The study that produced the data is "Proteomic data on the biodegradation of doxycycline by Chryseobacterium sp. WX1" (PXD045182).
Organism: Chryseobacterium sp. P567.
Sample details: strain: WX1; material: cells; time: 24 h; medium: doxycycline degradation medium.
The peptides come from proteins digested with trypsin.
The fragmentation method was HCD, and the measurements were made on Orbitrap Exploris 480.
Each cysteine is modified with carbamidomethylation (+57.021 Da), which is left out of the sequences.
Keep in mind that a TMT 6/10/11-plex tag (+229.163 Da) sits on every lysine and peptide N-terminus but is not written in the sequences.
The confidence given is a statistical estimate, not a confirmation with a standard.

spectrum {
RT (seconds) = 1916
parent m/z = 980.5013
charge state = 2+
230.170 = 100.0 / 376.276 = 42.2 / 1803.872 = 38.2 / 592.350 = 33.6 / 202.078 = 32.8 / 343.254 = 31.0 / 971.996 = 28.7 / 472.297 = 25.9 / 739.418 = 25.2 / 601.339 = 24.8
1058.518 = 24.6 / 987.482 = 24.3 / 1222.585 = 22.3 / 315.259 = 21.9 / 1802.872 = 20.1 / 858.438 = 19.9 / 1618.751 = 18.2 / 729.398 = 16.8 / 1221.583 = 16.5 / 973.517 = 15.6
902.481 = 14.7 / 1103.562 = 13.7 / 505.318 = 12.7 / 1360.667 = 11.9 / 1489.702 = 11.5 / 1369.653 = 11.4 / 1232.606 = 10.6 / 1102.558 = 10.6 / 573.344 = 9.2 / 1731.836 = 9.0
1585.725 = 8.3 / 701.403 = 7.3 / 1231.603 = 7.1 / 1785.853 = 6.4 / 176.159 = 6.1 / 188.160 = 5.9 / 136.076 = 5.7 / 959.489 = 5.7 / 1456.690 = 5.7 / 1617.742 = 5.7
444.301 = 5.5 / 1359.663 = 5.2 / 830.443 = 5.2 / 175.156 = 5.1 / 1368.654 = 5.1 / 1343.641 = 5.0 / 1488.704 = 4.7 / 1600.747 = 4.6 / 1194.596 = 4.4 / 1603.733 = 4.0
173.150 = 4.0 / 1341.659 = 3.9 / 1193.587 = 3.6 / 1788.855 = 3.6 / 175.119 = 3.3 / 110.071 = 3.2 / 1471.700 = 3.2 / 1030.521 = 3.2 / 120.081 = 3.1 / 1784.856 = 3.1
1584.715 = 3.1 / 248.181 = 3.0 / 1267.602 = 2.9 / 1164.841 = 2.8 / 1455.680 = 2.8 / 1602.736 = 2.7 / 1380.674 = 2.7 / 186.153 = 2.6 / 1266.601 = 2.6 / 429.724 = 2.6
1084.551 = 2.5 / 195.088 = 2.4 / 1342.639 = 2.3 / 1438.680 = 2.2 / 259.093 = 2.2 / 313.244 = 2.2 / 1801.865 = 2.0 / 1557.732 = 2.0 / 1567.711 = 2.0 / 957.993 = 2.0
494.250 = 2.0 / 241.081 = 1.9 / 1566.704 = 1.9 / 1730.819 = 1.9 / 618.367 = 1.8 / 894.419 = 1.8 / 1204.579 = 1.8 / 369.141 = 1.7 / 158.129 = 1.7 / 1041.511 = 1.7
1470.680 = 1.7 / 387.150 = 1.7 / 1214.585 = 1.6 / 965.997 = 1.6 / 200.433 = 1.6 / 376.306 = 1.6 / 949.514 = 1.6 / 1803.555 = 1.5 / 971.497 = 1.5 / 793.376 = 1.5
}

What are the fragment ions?
intact tag 230.17, y1 376.28, y3 592.35, b1 343.25, precursor-NH3(2+) 972.00, b2 472.30, y4 739.42, b3 601.34, b7 1058.52, b6 987.48, b8+i 1222.59, a1 315.26, b5 858.44, b4 729.40, b8 1221.58, y6 973.52, y5 902.48, y7+i 1103.56, y2 505.32, y8+i 1232.61, y7 1102.56, a3 573.34, a4 701.40, y8 1231.60, Imm-Y 136.08, a6 959.49, y11 1617.74, a2 444.30, y9 1359.66, a5 830.44, b9 1368.65, y10 1488.70, a8+i 1194.60, y9-H2O 1341.66, a8 1193.59, a7 1030.52, Imm-F 120.08, b11 1584.72, b10 1455.68, y7-H2O 1084.55, y9-NH3 1342.64, internal-EE 259.09, b11-NH3 1567.71, internal-EE-H2O 241.08, b11-H2O 1566.70, internal-EEQ-H2O 369.14, internal-EEQ 387.15, y8-NH3 1214.59, precursor-H2O(2+) 971.50

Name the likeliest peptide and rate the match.
IEEQEEAYFSEK
P(correct): 0.99

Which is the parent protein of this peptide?
PspC domain-containing protein (EG352_09200, A0AAD0YTD3, Chryseobacterium indologenes), residues 83 to 94.

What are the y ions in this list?
y1, y2, y3, y4, y5, y6, y7, y8, y9, y10 and y11.

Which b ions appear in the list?
b1, b2, b3, b4, b5, b6, b7, b8, b9, b10 and b11.